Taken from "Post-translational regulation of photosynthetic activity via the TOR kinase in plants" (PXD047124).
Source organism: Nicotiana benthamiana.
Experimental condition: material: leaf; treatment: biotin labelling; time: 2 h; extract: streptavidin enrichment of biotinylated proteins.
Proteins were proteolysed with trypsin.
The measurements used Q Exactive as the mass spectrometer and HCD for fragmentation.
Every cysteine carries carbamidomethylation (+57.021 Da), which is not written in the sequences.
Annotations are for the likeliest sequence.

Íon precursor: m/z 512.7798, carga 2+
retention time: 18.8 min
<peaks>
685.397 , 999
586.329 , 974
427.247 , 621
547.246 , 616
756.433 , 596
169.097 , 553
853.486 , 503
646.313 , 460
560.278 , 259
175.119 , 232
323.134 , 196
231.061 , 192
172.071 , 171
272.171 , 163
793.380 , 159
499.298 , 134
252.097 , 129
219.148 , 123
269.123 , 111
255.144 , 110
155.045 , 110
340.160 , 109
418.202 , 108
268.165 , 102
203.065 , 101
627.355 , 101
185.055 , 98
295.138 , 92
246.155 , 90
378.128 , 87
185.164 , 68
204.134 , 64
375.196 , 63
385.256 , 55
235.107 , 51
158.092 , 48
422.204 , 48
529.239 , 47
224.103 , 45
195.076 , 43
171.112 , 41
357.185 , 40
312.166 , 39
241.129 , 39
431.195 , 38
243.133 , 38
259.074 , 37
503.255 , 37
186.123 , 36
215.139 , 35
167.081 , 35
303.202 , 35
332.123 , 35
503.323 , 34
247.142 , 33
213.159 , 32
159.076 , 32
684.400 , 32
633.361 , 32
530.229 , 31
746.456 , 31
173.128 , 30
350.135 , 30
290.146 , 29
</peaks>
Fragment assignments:
mz,ion
175.12,y1 +R
272.17,y2 +P
385.26,y3 +L
499.30,y4 +N
586.33,y5 +S
685.40,y6 +V
756.43,y7 +A
853.49,y8 +P
427.25,y8++
172.07,b2 +GN
269.12,b3 +P
340.16,b4 +A
158.09,y1-NH3
255.14,y2-NH3
155.05,b2-NH3
252.10,b3-NH3
323.13,b4-NH3
422.20,b5-NH3
241.13,a3
312.17,a4
169.10,int PA
171.11,int AV
268.17,int PAV
Possible identities:
#1 GNPAVSNLPR [0.99]
Mods: none | Monoisotopic mass: 1023.5461 Da | Share of listed intensity explained: 63% | Bonds covered: 8 of 9 | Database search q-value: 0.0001 | Stretches of unproven order: G1-N2
Looks chimeric with: DDFVEQDR, 2+, precursor 512.22. Ions: b2 231.06, y2 290.15, b3 378.13, y3 418.20, y4 547.25, y5 646.31, y6 793.38